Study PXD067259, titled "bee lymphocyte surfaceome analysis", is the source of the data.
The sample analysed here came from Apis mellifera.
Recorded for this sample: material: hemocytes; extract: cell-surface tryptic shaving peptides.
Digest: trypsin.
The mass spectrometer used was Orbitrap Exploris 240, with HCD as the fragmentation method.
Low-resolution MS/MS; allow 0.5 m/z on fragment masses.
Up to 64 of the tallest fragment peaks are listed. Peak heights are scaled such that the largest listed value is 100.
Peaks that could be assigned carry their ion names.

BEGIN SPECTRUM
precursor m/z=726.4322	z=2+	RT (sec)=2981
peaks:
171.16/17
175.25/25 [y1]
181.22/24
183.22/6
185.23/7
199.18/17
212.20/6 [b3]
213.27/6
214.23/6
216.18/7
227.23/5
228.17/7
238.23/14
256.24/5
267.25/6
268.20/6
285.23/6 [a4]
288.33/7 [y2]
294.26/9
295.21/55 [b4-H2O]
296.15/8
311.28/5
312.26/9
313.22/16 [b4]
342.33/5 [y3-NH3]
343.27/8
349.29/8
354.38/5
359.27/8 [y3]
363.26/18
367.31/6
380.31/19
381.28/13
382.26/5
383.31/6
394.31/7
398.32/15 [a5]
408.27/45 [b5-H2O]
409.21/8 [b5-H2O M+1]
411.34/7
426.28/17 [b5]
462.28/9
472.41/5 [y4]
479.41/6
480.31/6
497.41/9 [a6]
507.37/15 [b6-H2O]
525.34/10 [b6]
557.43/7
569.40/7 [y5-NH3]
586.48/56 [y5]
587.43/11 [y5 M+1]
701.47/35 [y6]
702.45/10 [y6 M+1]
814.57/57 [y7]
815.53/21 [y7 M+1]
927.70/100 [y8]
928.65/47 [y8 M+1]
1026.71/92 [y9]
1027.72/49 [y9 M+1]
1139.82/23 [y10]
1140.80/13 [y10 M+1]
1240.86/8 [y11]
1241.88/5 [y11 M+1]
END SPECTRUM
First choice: GGPTLVLLDNLAIR, almost certain
Modifications: none; Formula: C65H114N18O19; Calculated monoisotopic mass: 1450.8508 Da; Intensity explained: 73%; Backbone bonds with an ion: 11 of 13; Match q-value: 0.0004; Protein's organism: Apis mellifera; Measured neutral mass: 1450.850 Da; Peptide ends: one end was not made by the enzyme; Order taken from the database: G1-P3